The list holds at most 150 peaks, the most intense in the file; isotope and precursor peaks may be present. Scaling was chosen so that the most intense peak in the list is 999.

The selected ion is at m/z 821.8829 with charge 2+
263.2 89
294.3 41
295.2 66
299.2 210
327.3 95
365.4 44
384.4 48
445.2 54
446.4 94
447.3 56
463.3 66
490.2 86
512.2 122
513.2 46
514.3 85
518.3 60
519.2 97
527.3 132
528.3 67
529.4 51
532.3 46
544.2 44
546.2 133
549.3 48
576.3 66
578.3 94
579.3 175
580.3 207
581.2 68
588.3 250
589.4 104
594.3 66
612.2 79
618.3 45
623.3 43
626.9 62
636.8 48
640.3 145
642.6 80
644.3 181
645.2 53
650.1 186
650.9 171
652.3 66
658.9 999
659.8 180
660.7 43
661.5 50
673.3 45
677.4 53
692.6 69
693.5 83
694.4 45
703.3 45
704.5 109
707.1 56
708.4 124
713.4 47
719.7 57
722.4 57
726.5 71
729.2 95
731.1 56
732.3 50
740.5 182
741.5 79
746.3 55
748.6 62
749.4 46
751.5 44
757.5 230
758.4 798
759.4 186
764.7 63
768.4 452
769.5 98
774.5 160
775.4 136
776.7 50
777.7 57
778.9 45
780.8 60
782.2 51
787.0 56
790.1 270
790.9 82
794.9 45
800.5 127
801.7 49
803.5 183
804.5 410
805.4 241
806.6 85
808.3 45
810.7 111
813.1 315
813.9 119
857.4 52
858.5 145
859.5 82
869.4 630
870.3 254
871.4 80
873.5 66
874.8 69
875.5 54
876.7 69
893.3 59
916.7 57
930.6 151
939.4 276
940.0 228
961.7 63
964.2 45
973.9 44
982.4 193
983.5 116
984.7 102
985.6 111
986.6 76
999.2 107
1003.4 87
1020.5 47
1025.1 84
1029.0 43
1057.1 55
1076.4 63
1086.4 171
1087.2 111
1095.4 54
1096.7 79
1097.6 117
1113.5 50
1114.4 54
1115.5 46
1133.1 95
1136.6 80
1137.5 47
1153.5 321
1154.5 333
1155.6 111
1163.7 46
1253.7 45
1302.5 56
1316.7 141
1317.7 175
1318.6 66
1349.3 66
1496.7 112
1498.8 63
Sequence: YYYGNLTQQM[Oxidation]AFK
Conf.: 99%
Modified residues: oxidation on M10
Molecular formula: C76H107N17O22S
Precursor mass error: +0.9 ppm
Backbone bonds with an ion: 12 of 12
Observed mass: 1641.751 Da
Ions assigned: {"294.3": "y2", "299.2": "a2", "327.3": "b2", "365.4": "y3", "490.2": "b3", "512.2": "y4", "513.2": "y4 isotope", "519.2": "a4", "623.3": "y5-NH3", "640.3": "y5", "644.3": "b5-NH3", "645.2": "b5-NH3 isotope", "658.9": "y11^2+", "740.5": "y12^2+", "768.4": "y6", "769.5": "y6 isotope", "774.5": "b6", "813.1": "parent-H2O^2+", "857.4": "b7-H2O", "869.4": "y7", "870.3": "y7 isotope", "982.4": "y8", "983.5": "y8 isotope", "1003.4": "b8", "1096.7": "y9", "1113.5": "b9-H2O", "1114.4": "b9-NH3", "1115.5": "b9-NH3 isotope", "1136.6": "y10-NH3", "1137.5": "y10-NH3 isotope", "1153.5": "y10", "1316.7": "y11", "1496.7": "b12"}

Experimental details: The study covers Bathymodiolus thermophilus and Bathymodiolus azoricus. Conditions of this sample: material: gill tissue. Digestion was done with trypsin. Expect fragment mass errors of up to 0.5 m/z.